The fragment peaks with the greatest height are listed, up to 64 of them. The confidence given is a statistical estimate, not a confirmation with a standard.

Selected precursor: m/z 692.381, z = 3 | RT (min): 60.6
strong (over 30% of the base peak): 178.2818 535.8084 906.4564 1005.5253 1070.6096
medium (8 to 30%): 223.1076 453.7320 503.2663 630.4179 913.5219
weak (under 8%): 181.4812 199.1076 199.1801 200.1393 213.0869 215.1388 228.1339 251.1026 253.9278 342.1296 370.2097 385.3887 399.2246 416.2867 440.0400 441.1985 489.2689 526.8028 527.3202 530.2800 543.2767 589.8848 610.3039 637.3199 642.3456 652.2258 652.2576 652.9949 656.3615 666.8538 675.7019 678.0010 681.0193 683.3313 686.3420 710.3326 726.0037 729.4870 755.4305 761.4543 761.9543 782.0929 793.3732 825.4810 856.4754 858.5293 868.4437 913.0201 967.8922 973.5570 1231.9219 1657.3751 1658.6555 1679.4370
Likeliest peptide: SYIDKGELVPDEVTIGIVK
Conf.: 0.99
Lower-ranked matches: none close
Calculated mass: 2074.1198 Da; Share of listed intensity explained: 72%; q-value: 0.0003; From protein: Adenylate kinase (adk, P16304); Location: 51-69; Protein's organism: Bacillus subtilis; Precursor neutral mass: 2074.121 Da; Order taken from the database: S1-Y2, D4-E7, T14-I15, G16-K19
What each peak is:
| m/z | ion |
|---|---|
| 213.09 | int(PD) |
| 215.14 | int(TI) |
| 223.11 | a2 |
| 251.10 | b2 |
| 342.13 | int(PDE) |
| 399.22 | int(GELV) |
| 416.29 | y4 |
| 441.20 | int(VPDE) |
| 453.73 | b8^2+ |
| 503.27 | b9^2+ |
| 526.80 | y10-H2O^2+ |
| 535.81 | y10^2+ |
| 543.28 | b10-NH3^2+ |
| 630.42 | y6 |
| 729.49 | y7 |
| 793.37 | b7 |
| 856.48 | y16^2+ |
| 858.53 | y8 |
| 906.46 | b8 |
| 913.02 | y17^2+ |
| 913.52 | y17^2+ 13C |
| 973.56 | y9 |
| 1005.53 | b9 |
| 1070.61 | y10 |

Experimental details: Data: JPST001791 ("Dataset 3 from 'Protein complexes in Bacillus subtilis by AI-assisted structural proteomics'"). The sample originates from Bacillus subtilis subsp. subtilis str. 168. In-cell crosslinking mass spectrometry with the cleavable crosslinker DSSO was used to map protein-protein interactions in Bacillus subtilis. For this dataset the soluble proteome of crosslinked cells was separated by protein size exclusion chromatography into pools, each digested, with crosslinked peptides enriched and fractionated by cation exchange and peptide size exclusion chromatography before LC-MS; results were used to validate AlphaFold-Multimer models. Recorded for this sample: strain: 168; material: cells, soluble proteome; treatment: in-cell crosslinking with DSSO; extract: crosslinked peptides enriched by cation exchange and size exclusion chromatography. Digestion enzyme: trypsin. Analysis was carried out on Orbitrap Fusion Lumos.